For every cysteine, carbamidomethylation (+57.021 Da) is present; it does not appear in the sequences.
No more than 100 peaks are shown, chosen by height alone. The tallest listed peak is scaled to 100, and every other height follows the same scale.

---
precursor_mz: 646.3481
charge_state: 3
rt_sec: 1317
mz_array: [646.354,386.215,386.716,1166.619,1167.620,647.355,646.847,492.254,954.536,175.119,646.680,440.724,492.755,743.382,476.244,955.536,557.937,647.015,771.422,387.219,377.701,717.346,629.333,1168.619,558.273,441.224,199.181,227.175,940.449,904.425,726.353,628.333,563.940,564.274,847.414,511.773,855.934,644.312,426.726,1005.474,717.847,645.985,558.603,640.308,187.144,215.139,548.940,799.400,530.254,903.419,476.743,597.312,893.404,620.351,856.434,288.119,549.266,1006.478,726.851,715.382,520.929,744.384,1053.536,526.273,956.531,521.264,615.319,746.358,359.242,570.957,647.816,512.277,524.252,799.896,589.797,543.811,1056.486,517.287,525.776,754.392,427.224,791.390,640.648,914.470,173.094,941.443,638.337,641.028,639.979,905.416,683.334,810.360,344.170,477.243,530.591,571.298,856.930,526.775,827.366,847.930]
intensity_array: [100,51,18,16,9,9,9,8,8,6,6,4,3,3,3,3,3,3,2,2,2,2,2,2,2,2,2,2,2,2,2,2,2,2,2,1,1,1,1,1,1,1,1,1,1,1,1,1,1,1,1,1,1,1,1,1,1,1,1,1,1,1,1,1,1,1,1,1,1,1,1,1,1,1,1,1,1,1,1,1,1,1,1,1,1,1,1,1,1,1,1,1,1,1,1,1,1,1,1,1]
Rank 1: ILLGAQSRDPDPGSAQRR [probable]
Monoisotopic mass: 1936.0239 Da
Matched intensity: 43%
Bond coverage: 5 of 17
Peak annotations: 175.119 (y1), 199.181 (a2), 227.175 (b2), 377.701 (y7-NH3 2+), 386.215 (y7 2+), 386.716 (y7 2+ iso1), 387.219 (y7 2+ iso2), 492.254 (y9 2+), 492.755 (y9 2+ iso1), 570.957 (y16 3+), 597.312 (int. PGSAQR), 726.353 (y13-H2O 2+), 726.851 (y13-H2O 2+ iso1), 754.392 (y7-NH3), 771.422 (y7), 799.400 (y15 2+), 799.896 (y15 2+ iso1), 847.414 (y16-NH3 2+), 855.934 (y16 2+), 856.434 (y16 2+ iso1), 856.930 (y16 2+ iso2), 954.536 (b9), 955.536 (b9 iso1), 956.531 (b9 iso2), 1166.619 (b11), 1167.620 (b11 iso1), 1168.619 (b11 iso2)

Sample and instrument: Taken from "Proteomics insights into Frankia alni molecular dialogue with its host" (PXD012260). The origin of the sample is Frankia alni ACN14a. The digesting enzyme was trypsin. MS/MS acquired on Q Exactive.